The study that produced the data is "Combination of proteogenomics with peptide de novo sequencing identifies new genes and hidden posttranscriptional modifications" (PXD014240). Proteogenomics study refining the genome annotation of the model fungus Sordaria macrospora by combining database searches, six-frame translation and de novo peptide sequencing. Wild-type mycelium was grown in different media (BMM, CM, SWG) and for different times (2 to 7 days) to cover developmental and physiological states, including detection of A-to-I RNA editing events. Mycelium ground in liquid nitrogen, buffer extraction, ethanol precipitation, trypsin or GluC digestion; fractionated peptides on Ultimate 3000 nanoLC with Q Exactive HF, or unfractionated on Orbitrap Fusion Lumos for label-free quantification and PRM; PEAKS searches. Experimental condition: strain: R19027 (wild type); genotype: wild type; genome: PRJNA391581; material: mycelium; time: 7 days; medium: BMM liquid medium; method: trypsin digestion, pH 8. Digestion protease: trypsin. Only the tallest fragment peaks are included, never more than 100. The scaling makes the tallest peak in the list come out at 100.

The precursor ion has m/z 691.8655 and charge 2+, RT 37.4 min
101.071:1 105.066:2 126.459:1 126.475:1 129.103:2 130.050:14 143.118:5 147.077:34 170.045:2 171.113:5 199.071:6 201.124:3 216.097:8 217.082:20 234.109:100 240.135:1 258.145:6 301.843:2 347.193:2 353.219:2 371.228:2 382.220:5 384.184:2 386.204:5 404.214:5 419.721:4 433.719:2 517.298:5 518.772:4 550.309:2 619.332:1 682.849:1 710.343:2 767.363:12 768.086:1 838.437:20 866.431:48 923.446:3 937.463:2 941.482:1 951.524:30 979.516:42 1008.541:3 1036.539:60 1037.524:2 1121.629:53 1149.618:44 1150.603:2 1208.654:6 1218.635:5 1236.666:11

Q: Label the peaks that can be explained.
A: 147.077 -> y1 +Q, 234.109 -> y2 +S, 347.193 -> y3 +I, 404.214 -> y4 +G, 517.298 -> y5 +I, 382.220 -> b4, 550.309 -> b6 +PA, 710.343 -> b7 +C(cam), 767.363 -> b8 +G, 384.184 -> b8++, 866.431 -> b9 +V, 433.719 -> b9++, 979.516 -> b10 +I, 1036.539 -> b11 +G, 518.772 -> b11++, 1149.618 -> b12 +I, 130.050 -> y1-NH3, 216.097 -> y2-H2O, 217.082 -> y2-NH3, 386.204 -> y4-H2O, 1218.635 -> b13-H2O, 101.071 -> a2, 838.437 -> a9, 951.524 -> a10, 1008.541 -> a11, 1121.629 -> a12, 143.118 -> IG-CO internal, 171.113 -> IG internal, 201.124 -> IS internal, 240.135 -> GIS-H2O internal, 258.145 -> GIS internal, 371.228 -> IGIS internal

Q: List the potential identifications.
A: AGPRPAC(cam)GVIGISQ [99%]

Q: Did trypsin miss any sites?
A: No.

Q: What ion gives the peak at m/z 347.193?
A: m/z 347.193 is assigned as y3, that is, the last 3 residues (ISQ), charge 1+.

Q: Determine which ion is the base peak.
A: Identity of m/z 234.109: y2 - the last 2 residues (SQ), charge 1+.